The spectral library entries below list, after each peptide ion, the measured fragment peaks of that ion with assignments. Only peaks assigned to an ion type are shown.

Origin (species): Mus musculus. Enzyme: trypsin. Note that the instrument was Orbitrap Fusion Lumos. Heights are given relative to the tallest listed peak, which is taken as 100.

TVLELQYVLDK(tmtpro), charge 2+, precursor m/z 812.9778
(451.319,100) y1
(201.123,74) b2
(679.429,67) y3
(243.133,57) internal LE
(173.128,57) a2
(566.345,43) y2
(778.497,37) y4
(305.213,34) whole tag
(314.207,31) b3
(941.559,27) y5
(443.249,26) b4
(242.149,26) internal LQ
(136.075,22) imm Y
(215.138,18) internal LE-CO
(353.181,15) internal ELQ-H2O
(225.123,13) internal LE-H2O
(425.238,13) b4-H2O
(356.217,10) internal LEL
(1052.593,10) y6-NH3
(342.202,9) internal VLE
(296.197,9) b3-H2O
(1069.619,9) y6
(415.254,8) a4
(264.133,7) internal QY-CO
(213.159,7) internal VL
(405.213,7) internal LQY
(292.129,7) internal QY
(371.192,6) internal ELQ
(538.321,6) b5-H2O
(185.164,6) internal VL-CO
(391.199,5) internal QYV
(1051.614,5) y6-H2O
Estimated confidence: 0.99

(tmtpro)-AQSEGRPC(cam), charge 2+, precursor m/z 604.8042
(276.101,100) y2
(489.223,52) y4
(467.256,40) b6^2
(376.251,30) b1
(916.477,29) b6-NH3
(305.213,21) whole tag
(720.383,20) b4
(591.341,17) b3
(504.309,16) b2
(833.356,13) y7
(777.400,13) b5
(179.048,12) y1
(705.298,10) y6
(348.256,10) a1
(112.087,8) imm R-NH3
(618.266,8) y5
(595.799,7) prec-H2O^2
(515.782,7) b7^2
Estimated confidence: 0.99

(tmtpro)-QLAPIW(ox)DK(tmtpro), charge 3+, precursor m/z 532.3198
(433.272,100) b1
(617.393,99) b3
(546.356,89) b2
(750.409,66) y3-H2O
(451.319,60) y1
(566.346,39) y2
(305.214,35) whole tag
(183.149,29) internal PI-CO
(405.277,11) a1
(589.398,11) a3
(768.420,10) y3
(518.361,9) a2
(159.091,8) imm W
(211.144,7) internal PI
(881.503,5) y4
(827.529,3) b5
(978.555,3) y5
(714.445,3) b4
(799.535,2) a5
Estimated confidence: 0.90

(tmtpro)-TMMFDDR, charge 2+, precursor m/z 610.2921
(290.146,100) y2
(175.119,87) y1
(120.081,28) imm F
(305.214,20) whole tag
(537.302,19) b2
(406.262,16) b1
(273.119,14) y2-NH3
(668.343,13) b3
(158.092,13) y1-NH3
(930.438,9) b5
(388.146,5) y3-NH3
(814.321,5) y6
(112.087,5) imm R-NH3
(683.282,5) y5
(552.241,4) y4
(535.214,4) y4-NH3
Estimated confidence: 0.98

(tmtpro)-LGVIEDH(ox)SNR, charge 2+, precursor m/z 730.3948
(529.246,100) y4
(687.469,98) b4
(175.118,57) y1
(475.319,54) b2
(574.387,52) b3
(305.214,46) whole tag
(512.220,44) y4-NH3
(644.273,42) y5
(110.071,41) imm H
(1042.489,38) y9
(418.297,31) b1
(390.303,24) a1
(158.092,24) y1-NH3
(272.134,22) y2-NH3
(886.399,18) y7
(511.214,17) internal IEDH(ox)
(546.392,15) a3
(773.315,14) y6
(376.193,14) y3
(447.324,12) a2
(627.246,12) y5-NH3
(816.513,12) b5
(243.133,11) internal IE
(359.166,11) y3-NH3
(869.372,10) y7-NH3
(112.086,10) imm R-NH3
(931.541,10) b6
(289.161,9) y2
(1025.460,9) y9-NH3
(985.469,9) y8
Estimated confidence: 0.90